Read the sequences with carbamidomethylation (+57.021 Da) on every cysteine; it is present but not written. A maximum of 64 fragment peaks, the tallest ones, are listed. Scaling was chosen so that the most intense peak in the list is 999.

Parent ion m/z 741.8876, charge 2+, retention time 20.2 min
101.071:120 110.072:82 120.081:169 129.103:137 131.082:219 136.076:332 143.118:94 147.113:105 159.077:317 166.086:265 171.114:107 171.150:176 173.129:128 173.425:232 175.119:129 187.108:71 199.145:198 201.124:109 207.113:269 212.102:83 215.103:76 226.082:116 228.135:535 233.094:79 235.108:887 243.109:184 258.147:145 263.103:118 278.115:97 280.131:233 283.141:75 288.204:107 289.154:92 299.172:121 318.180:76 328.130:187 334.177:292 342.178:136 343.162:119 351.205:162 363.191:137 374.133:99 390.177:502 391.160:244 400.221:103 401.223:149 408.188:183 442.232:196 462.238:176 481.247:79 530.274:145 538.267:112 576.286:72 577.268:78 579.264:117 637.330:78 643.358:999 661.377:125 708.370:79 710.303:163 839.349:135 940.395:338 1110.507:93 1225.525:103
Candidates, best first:
- VVVTSSMAAVGYNGK (prob. 90%)
Mass error: +3.9 ppm | Bond coverage: 7 of 14 | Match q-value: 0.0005 | Measured neutral mass: 1481.761 Da
Fragment annotation: 129.103 y(1)-H2O; 136.076 Y immonium; 147.113 y(1); 171.150 a(2); 187.108 y(2)-NH3; 199.145 b(2); 318.180 y(3); 481.247 y(4); 538.267 y(5); 637.330 y(6); 708.370 y(7)

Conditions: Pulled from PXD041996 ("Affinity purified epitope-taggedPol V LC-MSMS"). Origin (species): Arabidopsis thaliana. Experimental condition: strain: T87 cell line; material: cultured cells; genotype: stably expressing 3xFLAG-10xHis-NRPE1 and GFP; extract: anti-FLAG affinity purified Pol V complex; medium: JPL3 medium. Proteins were digested with trypsin. MS instrument: Q Exactive | fragmentation: HCD.